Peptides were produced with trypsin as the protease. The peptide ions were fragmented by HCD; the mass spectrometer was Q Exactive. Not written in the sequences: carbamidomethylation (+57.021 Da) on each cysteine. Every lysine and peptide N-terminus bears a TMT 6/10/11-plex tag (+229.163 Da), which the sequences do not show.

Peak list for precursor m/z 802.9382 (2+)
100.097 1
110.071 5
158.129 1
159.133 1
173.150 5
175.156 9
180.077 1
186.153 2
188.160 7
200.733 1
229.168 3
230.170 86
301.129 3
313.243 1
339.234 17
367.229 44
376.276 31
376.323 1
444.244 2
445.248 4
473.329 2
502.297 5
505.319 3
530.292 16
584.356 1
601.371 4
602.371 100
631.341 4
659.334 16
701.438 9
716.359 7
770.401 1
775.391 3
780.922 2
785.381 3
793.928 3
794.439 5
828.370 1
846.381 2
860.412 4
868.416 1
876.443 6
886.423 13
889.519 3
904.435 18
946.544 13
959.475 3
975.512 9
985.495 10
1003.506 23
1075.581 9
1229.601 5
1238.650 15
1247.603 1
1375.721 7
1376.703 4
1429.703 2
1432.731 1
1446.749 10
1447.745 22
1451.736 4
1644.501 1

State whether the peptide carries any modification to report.
No, there is none to report.

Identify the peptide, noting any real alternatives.
HYEGSTVPEK
How sure: 0.99

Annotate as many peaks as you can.
immonium H (110.071), whole tag (230.170), a1 (339.234), b1 (367.229), y1 (376.276), a2 (502.297), y2 (505.319), b2 (530.292), y3-H2O (584.356), y3 (602.371), a3 (631.341), b3 (659.334), y4 (701.438), b4 (716.359), b5-H2O (785.381), parent-H2O²⁺ (793.928), a6 (876.443), b6-H2O (886.423), y6 (889.519), b6 (904.435), y7 (946.544), a7 (975.512), b7-H2O (985.495), b7 (1003.506), y8 (1075.581), b9 (1229.601), y9 (1238.650)